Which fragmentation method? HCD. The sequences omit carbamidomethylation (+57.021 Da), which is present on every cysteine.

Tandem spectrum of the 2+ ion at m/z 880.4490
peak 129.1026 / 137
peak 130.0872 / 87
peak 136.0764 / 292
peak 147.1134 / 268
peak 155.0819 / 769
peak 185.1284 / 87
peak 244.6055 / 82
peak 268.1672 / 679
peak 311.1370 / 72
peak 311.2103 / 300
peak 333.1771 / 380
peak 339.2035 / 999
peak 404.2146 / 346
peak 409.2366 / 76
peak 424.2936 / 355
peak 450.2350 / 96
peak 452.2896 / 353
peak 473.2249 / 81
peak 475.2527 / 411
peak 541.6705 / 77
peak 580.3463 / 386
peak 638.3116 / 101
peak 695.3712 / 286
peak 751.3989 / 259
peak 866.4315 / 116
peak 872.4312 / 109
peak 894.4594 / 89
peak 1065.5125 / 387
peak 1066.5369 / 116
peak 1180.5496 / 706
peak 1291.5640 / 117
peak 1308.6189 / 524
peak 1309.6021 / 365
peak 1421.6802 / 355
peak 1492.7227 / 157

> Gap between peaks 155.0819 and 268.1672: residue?
Gap of 113.0853 observed, consistent with residue mass 113.0841 for leucine or isoleucine (L/I).

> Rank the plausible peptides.
PGLALQDAQDLYAAGEK
Estimated probability: 0.99

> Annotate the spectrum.
b4+ = 339.2035, b2+ = 155.0819, y11+ = 1180.5496, b3+ = 268.1672, y12+ = 1308.6189, y5+ = 475.2527, y10+ = 1065.5125, b6+ = 580.3463, y3+ = 333.1771, a5+ = 424.2936, y13+ = 1421.6802, b5+ = 452.2896, y4+ = 404.2146, a4+ = 311.2103, immonium Y = 136.0764, b7+ = 695.3712, y1+ = 147.1134, y7+ = 751.3989, y14+ = 1492.7227, y1-H2O+ = 129.1026, y12-NH3+ = 1291.5640, y8+ = 866.4315, y6+ = 638.3116, b9+ = 894.4594, internal LA = 185.1284, y1-NH3+ = 130.0872

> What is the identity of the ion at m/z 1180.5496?
What appears at m/z 1180.5496 is y11+, namely the last 11 residues (DAQDLYAAGEK), charge 1+.

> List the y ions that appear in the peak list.
y1, y3, y4, y5, y6, y7, y8, y10, y11, y12, y13 and y14.

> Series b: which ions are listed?
b2, b3, b4, b5, b6, b7 and b9.

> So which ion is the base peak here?
The ion b4+ accounts for m/z 339.2035: the first 4 residues (PGLA), charge 1+.